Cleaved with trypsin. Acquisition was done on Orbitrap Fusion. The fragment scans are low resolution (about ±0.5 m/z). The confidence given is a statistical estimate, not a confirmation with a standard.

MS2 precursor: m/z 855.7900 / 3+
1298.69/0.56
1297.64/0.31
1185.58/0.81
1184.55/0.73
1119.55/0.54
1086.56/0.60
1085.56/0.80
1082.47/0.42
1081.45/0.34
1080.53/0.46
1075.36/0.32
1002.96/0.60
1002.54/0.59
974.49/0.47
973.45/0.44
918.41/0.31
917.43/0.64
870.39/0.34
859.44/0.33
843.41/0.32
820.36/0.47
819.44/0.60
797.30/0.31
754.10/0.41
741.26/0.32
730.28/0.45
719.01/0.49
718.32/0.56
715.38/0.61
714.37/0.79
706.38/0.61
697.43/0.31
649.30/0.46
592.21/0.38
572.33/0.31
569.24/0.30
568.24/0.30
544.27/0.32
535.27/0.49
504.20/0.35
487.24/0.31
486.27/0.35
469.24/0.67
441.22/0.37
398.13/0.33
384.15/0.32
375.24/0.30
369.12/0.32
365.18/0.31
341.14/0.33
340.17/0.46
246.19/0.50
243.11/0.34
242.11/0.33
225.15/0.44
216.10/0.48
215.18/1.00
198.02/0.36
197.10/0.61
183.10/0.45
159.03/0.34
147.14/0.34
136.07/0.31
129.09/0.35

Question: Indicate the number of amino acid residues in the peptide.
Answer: Its length is 25 residues.

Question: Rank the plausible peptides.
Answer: AGLSSFGIGGVNAHIVLEEPLEEVK (almost certain, 99%)

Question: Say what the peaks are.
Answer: 147.14 -> y1 +K | 246.19 -> y2 +V | 375.24 -> y3 +E | 504.20 -> y4 +E | 714.37 -> y6 +PL | 843.41 -> y7 +E | 1085.56 -> y9 +LE | 1184.55 -> y10 +V | 1297.64 -> y11 +I | 718.32 -> y12++ +H | 973.45 -> y18++ | 1002.54 -> y19++ +G | 1119.55 -> y21++ +SF | 129.09 -> b2 +AG | 242.11 -> b3 +L | 741.26 -> b16++ | 797.30 -> b17++ +L | 917.43 -> y17++ or b19-H2O++ | 1086.56 -> y9 iso1

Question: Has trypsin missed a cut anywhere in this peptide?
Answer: Zero.

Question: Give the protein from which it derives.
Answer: Beta-ketoacyl synthase (Tery_3819, Q10Y11), residues 426 to 450.

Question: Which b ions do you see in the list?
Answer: b2, b3, b16 and b17.